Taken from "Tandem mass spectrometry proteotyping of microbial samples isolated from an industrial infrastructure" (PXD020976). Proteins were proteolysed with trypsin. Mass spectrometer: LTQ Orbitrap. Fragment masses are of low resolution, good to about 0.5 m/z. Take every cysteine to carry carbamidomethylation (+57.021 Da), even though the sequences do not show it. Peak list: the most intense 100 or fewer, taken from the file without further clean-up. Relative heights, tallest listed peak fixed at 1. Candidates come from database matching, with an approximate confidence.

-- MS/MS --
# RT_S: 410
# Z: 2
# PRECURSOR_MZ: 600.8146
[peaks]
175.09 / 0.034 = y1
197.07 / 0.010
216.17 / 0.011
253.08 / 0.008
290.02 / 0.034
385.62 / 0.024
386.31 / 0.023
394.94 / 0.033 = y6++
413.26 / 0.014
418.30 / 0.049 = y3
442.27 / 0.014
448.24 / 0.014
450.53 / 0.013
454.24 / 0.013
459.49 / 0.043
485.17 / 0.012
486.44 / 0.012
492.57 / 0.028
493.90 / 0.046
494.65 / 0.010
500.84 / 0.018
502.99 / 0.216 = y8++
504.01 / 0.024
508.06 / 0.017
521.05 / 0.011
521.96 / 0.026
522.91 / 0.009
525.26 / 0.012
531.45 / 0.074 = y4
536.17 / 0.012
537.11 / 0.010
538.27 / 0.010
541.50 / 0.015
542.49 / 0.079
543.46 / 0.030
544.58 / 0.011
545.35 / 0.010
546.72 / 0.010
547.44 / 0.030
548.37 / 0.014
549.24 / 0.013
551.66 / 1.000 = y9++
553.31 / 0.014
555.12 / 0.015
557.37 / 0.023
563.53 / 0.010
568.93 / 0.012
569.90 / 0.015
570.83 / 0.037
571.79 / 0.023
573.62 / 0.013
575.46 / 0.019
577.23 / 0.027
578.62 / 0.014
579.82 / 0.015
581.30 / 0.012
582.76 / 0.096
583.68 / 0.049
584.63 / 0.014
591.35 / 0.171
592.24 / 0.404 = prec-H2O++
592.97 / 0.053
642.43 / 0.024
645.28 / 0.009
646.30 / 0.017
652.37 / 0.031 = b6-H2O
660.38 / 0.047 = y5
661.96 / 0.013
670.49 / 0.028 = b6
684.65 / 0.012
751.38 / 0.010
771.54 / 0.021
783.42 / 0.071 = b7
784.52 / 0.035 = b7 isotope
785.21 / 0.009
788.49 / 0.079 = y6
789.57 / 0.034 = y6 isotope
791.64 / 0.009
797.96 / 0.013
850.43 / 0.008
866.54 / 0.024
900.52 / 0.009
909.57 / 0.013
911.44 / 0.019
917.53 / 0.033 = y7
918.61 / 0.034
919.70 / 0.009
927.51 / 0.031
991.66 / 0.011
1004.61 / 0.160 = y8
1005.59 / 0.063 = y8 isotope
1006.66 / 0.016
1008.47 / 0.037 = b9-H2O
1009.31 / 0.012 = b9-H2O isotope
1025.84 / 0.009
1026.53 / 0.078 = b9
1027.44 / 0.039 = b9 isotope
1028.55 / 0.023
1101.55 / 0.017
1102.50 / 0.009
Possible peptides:
1. VPSEQEIKDR	99%
Modifications: none | Precursor mass error: +0.0 ppm | Intensity explained: 60% | Bond coverage: 8 of 9 | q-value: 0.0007 | From protein: 5-methyltetrahydropteroyltriglutamate--homocysteine S-methyltransferase (LEL_09810, A0A162LFQ0) | Observed mass: 1199.615 Da | Stretches of unproven order: K8-D9